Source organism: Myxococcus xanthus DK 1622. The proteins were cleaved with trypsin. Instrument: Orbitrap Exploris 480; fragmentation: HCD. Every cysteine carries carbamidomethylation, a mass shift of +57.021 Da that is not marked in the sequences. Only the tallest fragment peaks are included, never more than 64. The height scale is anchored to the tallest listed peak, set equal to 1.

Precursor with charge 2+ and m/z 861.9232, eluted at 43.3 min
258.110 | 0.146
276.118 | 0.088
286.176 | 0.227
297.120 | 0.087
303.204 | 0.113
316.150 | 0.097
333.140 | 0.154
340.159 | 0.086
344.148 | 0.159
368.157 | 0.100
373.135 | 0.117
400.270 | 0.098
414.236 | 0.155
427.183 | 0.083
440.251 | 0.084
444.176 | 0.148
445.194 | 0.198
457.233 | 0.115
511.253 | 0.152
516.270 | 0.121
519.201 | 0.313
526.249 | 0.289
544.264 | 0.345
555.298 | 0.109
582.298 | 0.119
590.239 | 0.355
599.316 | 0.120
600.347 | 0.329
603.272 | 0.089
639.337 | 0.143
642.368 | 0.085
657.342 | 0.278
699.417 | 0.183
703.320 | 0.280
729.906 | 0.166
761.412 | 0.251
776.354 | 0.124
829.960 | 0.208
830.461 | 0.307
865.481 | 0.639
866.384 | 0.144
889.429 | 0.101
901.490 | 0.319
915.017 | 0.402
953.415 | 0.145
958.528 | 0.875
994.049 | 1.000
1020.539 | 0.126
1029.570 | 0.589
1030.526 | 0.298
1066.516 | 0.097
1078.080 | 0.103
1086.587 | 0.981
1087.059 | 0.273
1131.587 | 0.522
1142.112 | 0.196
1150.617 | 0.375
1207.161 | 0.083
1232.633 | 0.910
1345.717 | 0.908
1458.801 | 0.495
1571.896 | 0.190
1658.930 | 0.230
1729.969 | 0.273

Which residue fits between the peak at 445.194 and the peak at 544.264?
Observed 99.070, residue mass 99.068, matched to valine (V).

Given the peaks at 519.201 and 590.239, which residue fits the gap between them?
The step is 71.038; alanine (A) has residue mass 71.037 and matches it.

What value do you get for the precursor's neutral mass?
The m/z less the proton mass (1.00728), all multiplied by 2, is 1721.832 Da.

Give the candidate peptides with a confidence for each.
{"SLDEVILSYLAGEGEQ": "99%"}

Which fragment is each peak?
276.118 → y2
333.140 → y3
519.201 → y5
590.239 → y6
703.320 → y7
866.384 → y8
953.415 → y9
1066.516 → y10
316.150 → b3
445.194 → b4
544.264 → b5
657.342 → b6
1020.539 → b9
258.110 → y2-H2O
444.176 → y4-H2O
427.183 → b4-H2O
526.249 → b5-H2O
639.337 → b6-H2O
373.135 → GEGE internal
Further peaks fit a co-eluting peptide: TALQNAASVASLLLTTEAMVAERPK (3+, m/z 862.47): b3 286.176, b4 414.236, b6 599.316, y5 600.347, y6 699.417, y8 901.490, y9 1030.526, y11 1232.633, y12 1345.717, y13 1458.801